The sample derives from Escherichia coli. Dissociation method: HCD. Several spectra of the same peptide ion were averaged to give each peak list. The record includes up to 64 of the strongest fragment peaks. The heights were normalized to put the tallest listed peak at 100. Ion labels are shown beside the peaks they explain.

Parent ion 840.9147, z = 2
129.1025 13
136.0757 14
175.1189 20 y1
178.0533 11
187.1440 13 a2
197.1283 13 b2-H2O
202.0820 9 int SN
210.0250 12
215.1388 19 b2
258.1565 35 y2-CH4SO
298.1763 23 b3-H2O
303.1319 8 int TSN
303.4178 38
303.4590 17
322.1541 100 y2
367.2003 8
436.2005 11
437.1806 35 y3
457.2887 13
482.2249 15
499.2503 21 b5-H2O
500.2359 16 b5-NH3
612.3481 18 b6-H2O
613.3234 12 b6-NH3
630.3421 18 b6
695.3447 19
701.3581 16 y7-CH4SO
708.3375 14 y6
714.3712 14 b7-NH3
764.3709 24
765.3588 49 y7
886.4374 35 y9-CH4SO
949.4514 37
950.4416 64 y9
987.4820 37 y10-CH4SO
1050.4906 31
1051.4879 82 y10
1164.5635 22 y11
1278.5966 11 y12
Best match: LTTSNLTGQGGTIN(+0.98)M(+15.99)R
Estimated probability: 0.99
Residues the ladder does not order: L1-T2, T3-S4, G8-Q9, G11-I13